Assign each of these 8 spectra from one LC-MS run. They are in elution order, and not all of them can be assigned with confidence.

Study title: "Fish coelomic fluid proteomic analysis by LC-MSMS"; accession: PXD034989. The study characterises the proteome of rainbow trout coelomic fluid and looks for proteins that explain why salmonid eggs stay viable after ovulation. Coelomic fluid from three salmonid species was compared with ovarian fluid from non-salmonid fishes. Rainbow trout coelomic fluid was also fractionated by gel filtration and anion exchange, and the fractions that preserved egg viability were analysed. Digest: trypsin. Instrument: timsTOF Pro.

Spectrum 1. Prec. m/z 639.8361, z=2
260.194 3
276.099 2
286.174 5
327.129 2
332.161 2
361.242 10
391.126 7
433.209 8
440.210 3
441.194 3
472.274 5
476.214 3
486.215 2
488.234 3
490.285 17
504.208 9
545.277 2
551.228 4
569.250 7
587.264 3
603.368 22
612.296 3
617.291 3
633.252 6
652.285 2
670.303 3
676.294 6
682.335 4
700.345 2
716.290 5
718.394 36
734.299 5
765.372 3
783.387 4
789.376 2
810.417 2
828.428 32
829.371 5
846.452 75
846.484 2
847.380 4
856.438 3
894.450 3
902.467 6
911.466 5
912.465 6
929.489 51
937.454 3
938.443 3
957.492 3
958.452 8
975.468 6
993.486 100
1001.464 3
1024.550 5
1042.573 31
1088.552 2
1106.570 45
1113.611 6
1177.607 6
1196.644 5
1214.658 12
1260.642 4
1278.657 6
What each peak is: 260.194 is y2+, 276.099 is int M[+15.9949]Q, 286.174 is b3+, 332.161 is int AIM[+15.9949], 361.242 is y3+, 391.126 is int M[+15.9949]QD, 433.209 is b4+, 472.274 is y4-H2O+, 486.215 is int QDIE, 490.285 is y4+, 504.208 is int IM[+15.9949]QD, 545.277 is y9-NH3++, 603.368 is y5+, 612.296 is b6-CH4SO+, 676.294 is b6+, 718.394 is y6+, 789.376 is b7+, 846.452 is y7+, 929.489 is y8-CH4SO+, 975.468 is y8-H2O+, 993.486 is y8+, 1001.464 is b9-H2O+, 1042.573 is y9-CH4SO+, 1088.552 is y9-H2O+, 1106.570 is y9+, 1113.611 is y10-CH4SO+, 1177.607 is y10+, 1278.657 is parent+
Hits: {"TAIM[+15.9949]QDIETLK": "99%"}
PTMs: oxidation on M4
Precursor neutral mass: 1277.658 Da
Residues the ladder does not order: L10-K11

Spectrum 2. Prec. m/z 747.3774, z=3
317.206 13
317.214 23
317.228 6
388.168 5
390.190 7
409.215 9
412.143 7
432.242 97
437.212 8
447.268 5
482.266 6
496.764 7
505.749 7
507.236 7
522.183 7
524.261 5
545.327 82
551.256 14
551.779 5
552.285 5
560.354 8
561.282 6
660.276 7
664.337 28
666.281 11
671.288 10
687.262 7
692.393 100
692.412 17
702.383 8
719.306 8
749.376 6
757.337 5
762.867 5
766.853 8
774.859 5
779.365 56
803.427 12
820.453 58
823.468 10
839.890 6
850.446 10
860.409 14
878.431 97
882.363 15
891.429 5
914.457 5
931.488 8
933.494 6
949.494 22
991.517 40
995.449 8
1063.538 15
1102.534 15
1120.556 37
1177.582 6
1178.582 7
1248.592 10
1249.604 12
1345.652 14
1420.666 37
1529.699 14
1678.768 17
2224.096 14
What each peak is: 551.779 is b10-H2O++, 552.285 is b10-H2O++ isotope, 803.427 is b7-H2O+, 878.431 is y7+, 931.488 is b8-H2O+, 949.494 is b8+, 991.517 is y8+, 1063.538 is y18++, 1102.534 is b10-H2O+, 1120.556 is b10+, 1249.604 is b11+, 1345.652 is b12-NH3+
Hits: {"NKELHQAQGNELEMDISRK": "90%"}
PTMs: none
Precursor neutral mass: 2239.110 Da
Residues the ladder does not order: K2-Q8, G9-N10, E13-K19

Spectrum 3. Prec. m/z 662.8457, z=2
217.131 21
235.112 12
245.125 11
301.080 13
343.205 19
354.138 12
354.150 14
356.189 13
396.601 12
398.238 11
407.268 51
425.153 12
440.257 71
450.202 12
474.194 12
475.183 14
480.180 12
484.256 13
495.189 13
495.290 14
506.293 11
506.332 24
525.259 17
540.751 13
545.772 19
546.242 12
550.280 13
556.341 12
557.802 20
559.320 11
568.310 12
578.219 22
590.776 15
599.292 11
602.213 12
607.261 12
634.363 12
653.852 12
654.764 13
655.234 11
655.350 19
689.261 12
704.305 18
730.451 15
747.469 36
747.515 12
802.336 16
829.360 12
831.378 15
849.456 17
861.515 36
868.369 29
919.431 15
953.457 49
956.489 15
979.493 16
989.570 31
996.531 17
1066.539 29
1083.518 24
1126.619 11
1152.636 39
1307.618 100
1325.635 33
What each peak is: 356.189 is int NQL, 407.268 is y3+, 495.290 is y8++, 506.332 is y4+, 568.310 is y9-NH3++, 578.219 is b5+, 730.451 is y6-NH3+, 747.469 is y6+, 802.336 is b7-NH3+, 861.515 is y7+, 989.570 is y8+, 1152.636 is y9+
Hits: {"DGYQNQLVFLK": "99%"}
PTMs: none
Precursor neutral mass: 1323.677 Da
Residues the ladder does not order: D1-G2, Q6-L7, F9-K11

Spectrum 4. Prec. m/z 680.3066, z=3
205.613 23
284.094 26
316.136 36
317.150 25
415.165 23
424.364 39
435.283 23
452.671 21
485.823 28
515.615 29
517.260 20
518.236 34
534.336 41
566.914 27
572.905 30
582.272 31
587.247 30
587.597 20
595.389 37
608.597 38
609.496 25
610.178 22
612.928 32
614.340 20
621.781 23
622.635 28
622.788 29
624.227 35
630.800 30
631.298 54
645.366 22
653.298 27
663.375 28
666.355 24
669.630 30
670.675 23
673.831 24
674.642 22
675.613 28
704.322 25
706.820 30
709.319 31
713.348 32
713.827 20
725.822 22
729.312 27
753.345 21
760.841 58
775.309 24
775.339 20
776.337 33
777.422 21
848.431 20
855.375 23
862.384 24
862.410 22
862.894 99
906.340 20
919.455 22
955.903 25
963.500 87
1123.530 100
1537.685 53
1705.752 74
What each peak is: 534.336 is y4+, 621.781 is y9-H2O++, 630.800 is y9++, 645.366 is y5-H2O+, 663.375 is y5+, 674.642 is parent-NH3+++, 760.841 is y11-NH3++, 777.422 is y6+, 862.384 is y12++, 963.500 is y7+, 1123.530 is y8+, 1537.685 is y11+, 1705.752 is y12-H2O+
Hits: {"DSIWNYHC[+57.0215]WNEVFIR": "99%"}
PTMs: carbamidomethylation on C8
Precursor neutral mass: 2037.898 Da
Residues the ladder does not order: D1-I3, N5-Y6, V12-R15

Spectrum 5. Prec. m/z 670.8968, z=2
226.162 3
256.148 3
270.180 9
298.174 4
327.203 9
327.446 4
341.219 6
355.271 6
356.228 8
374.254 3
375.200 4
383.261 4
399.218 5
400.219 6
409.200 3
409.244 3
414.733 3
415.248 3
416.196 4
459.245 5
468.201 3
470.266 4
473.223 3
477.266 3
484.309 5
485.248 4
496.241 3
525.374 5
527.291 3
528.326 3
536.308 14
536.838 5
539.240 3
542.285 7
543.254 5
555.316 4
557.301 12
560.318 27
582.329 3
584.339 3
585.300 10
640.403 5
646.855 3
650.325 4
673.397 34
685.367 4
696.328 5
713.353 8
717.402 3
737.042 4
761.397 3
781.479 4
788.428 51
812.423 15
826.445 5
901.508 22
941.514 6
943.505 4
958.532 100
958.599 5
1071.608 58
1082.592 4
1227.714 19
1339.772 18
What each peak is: 270.180 is b3+, 327.203 is int GVLG, 355.271 is a4+, 356.228 is y3-H2O+, 383.261 is b4+, 527.291 is int LWQV, 536.308 is y9++, 543.254 is int DLWQ, 560.318 is y4+, 673.397 is y5+, 781.479 is b8+, 788.428 is y6+, 901.508 is y7+, 941.514 is y8-NH3+, 958.532 is y8+, 1071.608 is y9+, 1227.714 is y11+
Hits: {"IGVLGLDLWQVK": "50%", "IGVIGLDLWQVK": "50%"}
Precursor neutral mass: 1339.779 Da

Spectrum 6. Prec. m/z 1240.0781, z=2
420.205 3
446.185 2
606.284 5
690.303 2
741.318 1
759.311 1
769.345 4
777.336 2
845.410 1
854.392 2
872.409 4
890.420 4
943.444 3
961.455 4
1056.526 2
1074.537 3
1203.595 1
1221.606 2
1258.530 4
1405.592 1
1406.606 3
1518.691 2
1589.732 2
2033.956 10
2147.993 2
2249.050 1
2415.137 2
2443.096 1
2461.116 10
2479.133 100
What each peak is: 420.205 is y4+, 446.185 is b4+, 606.284 is y5+, 690.303 is b6+, 769.345 is y6+, 777.336 is b7+, 872.409 is b8-H2O+, 890.420 is b8+, 943.444 is b9-H2O+, 961.455 is b9+, 1056.526 is b10-H2O+, 1074.537 is b10+, 1203.595 is b11-H2O+, 1221.606 is b11+, 1258.530 is y10+, 1405.592 is y11+, 1518.691 is y12+, 1589.732 is y13+, 2033.956 is y17+, 2147.993 is y18+, 2249.050 is y19+, 2479.133 is parent+
Hits: {"ETTNPFSLALFNDM[+15.9949]LYWSDAK": "99%"}
PTMs: oxidation on M14
Precursor neutral mass: 2478.142 Da
Residues the ladder does not order: E1-T2, P5-F6, N12-L15, S18-K21

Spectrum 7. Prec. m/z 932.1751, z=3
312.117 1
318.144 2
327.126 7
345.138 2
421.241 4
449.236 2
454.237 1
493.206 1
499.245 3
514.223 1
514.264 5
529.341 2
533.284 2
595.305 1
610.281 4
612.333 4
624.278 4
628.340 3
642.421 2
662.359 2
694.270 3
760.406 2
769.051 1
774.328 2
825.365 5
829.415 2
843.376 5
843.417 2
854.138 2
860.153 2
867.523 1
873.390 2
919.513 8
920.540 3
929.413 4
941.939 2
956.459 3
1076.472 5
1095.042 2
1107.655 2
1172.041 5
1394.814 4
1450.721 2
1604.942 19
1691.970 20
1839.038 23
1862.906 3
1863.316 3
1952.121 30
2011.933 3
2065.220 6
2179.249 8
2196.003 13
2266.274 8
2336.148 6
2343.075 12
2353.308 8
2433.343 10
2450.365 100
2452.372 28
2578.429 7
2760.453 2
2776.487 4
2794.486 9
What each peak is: 327.126 is b3-H2O+, 345.138 is b3+, 499.245 is int PSSNL, 529.341 is y5+, 612.333 is int PSSNLL, 642.421 is y6+, 825.365 is b8-H2O+, 843.376 is b8+, 956.459 is b9+, 1107.655 is y11+, 1394.814 is y14+, 1604.942 is y16+, 1691.970 is y17+, 1839.038 is y18+, 1952.121 is y19+, 2065.220 is y20+, 2179.249 is y21+, 2266.274 is y22+, 2353.308 is y23+, 2433.343 is y24-NH3+, 2450.365 is y24+, 2578.429 is y25+, 2794.486 is parent+
Hits: {"ESQPSSNLLFSPISISGALSHLLLGAR": "99%"}
PTMs: none
Precursor neutral mass: 2793.503 Da
Residues the ladder does not order: E1-S2, P12-I13, S14-S16, G17-H21, L23-R27
Likely co-fragmented peptide: ATYLFGQEVDGTAYVVFGVMQDDHK, 3+, precursor 930.77. Ions: 449.236 is b4+, 514.223 is y4+, 929.413 is y8+, 1076.472 is y9+

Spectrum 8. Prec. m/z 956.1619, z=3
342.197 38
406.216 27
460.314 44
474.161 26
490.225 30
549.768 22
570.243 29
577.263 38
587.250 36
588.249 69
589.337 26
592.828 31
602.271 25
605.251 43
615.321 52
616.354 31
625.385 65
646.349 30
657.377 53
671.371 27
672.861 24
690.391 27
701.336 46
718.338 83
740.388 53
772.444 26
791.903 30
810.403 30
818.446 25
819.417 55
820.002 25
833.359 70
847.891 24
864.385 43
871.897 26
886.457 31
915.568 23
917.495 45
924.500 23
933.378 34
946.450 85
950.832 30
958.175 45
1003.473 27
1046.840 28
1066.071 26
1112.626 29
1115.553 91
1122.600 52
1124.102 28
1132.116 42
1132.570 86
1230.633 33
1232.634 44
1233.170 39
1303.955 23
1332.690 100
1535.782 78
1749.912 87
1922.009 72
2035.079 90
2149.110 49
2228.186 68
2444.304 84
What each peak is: 460.314 is y4+, 474.161 is b5-H2O+, 577.263 is a6+, 587.250 is b6-H2O+, 605.251 is b6+, 718.338 is b7+, 740.388 is y13++, 810.403 is y15-H2O++, 819.417 is y15++, 833.359 is b8+, 917.495 is y8+, 946.450 is b9+, 1003.473 is b10+, 1066.071 is y20-H2O++, 1115.553 is y10-NH3+, 1122.600 is y21-H2O++, 1132.570 is y10+, 1332.690 is y12+, 2149.110 is y20+, 2444.304 is y23-H2O+
Hits: {"DASMSILDIGLLTGFTVNTNDLDLLSK": "90%"}
PTMs: none
Precursor neutral mass: 2865.464 Da
Residues the ladder does not order: D1-I6, T13-G14, T16-V17, N18-T19, N20-D23, L24-K27